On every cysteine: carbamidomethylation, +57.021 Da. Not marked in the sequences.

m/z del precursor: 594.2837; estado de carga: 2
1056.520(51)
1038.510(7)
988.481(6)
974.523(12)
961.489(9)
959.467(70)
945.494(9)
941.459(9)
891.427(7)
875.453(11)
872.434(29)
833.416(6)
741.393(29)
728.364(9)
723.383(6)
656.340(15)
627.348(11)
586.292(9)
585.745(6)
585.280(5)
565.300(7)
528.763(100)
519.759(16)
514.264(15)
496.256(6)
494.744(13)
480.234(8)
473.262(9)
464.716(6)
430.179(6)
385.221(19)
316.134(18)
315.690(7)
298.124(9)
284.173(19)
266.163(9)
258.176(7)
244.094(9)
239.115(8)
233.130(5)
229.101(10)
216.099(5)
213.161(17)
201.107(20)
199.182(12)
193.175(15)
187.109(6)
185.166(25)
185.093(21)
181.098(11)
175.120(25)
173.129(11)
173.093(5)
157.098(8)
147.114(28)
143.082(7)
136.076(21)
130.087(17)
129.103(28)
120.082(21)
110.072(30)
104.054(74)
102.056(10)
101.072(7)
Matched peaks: 147.114 is y1 +K; 284.173 is y2 +H; 385.221 is y3 +T; 514.264 is y4 +Q[Deamidated]; 627.348 is y5 +I; 741.393 is y6 +N; 872.434 is y7 +M; 959.467 is y8 +S; 480.234 is y8++; 1056.520 is y9 +P; 528.763 is y9++; 229.101 is b2 +MP; 316.134 is b3 +S; 129.103 is y1-H2O; 130.087 is y1-NH3; 266.163 is y2-H2O; 496.256 is y4-H2O; 723.383 is y6-H2O; 941.459 is y8-H2O; 1038.510 is y9-H2O; 519.759 is y9-H2O++; 298.124 is b3-H2O; 201.107 is a2; 585.280 is parent-H2O++; 157.098 is int PS-CO; 185.093 is int PS; 239.115 is int TH; 430.179 is int PSMN; 104.054 is Imm-M; 110.072 is Imm-H
Peptide: MPSMNIQ[Deamidated]THK 99%
Chemical formula: C49H82N14O16S2
Error: +4.5 ppm
Cleavages seen: 9 of 9
Protein: Neuroblast differentiation-associated protein AHNAK (AHNAK, Q09666)
Residues: 1569-1578
Measured neutral mass: 1186.553 Da
Order not shown by the fragments: none

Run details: Taxonomy: Homo sapiens. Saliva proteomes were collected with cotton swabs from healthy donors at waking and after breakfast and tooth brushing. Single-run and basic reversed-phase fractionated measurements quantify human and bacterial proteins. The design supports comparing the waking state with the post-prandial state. The digest was prepared with trypsin. Ions fragmented via HCD.